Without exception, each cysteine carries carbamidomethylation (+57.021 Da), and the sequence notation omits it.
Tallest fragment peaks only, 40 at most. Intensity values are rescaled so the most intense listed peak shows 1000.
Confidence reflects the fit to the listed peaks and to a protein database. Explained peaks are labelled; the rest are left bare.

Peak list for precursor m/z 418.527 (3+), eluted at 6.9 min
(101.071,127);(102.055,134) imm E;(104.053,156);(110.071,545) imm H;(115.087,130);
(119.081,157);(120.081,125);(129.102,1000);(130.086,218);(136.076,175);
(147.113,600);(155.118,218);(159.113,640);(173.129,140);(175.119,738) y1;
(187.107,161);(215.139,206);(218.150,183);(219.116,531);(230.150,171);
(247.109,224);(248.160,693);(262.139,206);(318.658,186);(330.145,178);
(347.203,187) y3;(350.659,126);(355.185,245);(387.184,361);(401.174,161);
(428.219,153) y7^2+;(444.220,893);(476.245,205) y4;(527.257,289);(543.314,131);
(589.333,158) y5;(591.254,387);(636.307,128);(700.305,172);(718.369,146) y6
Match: TCHHELETAR (very high, 99%)
Elemental formula: C50H80N18O18S | Share of listed intensity explained: 20% | Measured neutral mass: 1252.559 Da | Cleavage: one end was not made by the enzyme

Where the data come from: Derived from Arabidopsis thaliana. Conditions of this sample: material: anthers; time: flower stage 12-15; genotype: QQS overexpression (35S:QQS-Flag); extract: anti-FLAG immunoprecipitation. Proteolysis was carried out with trypsin. Instrument and fragmentation method: LTQ, HCD.